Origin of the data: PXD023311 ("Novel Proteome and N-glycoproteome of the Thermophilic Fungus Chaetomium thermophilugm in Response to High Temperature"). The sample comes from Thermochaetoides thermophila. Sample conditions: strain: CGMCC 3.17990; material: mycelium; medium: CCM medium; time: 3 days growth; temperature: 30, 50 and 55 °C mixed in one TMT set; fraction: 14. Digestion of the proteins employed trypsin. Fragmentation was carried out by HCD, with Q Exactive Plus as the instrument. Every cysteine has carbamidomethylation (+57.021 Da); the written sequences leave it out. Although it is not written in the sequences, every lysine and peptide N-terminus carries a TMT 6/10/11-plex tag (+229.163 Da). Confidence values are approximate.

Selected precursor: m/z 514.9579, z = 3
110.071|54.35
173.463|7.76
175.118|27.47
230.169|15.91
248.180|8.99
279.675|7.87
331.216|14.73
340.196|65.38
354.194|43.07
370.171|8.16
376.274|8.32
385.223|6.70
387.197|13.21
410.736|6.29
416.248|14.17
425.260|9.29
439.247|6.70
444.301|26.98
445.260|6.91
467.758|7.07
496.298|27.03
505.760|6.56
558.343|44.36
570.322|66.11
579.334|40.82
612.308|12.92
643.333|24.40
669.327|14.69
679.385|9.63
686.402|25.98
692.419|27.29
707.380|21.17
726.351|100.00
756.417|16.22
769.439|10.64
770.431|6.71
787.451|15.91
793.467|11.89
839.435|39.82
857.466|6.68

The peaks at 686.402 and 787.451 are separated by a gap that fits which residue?
The two peaks differ by 101.049; this matches threonine (T), residue mass 101.048.

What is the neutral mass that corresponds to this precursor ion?
1541.852 Da, found by subtracting 1.00728 from the m/z and multiplying the difference by 3.

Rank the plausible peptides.
TLNQTLM[+15.9949]AHIR 99%

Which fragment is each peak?
y1	175.118
y3	425.260
y4	496.298
y5	643.333
y6	756.417
y7	857.466
b1	331.216
b2	444.301
b3	558.343
b4	686.402
b5	787.451
y5-CH4SO	579.334
y6-CH4SO	692.419
y7-CH4SO	793.467
b5-H2O	769.439
immonium H	110.071
intact tag	230.169
Probable second peptide in the scan: WPGHLGGPQPDR, 3+, precursor 515.94. Ions: y3 387.197, b3 570.322, y5 612.308, y6 669.327, b4 707.380, y7 726.351, y8 839.435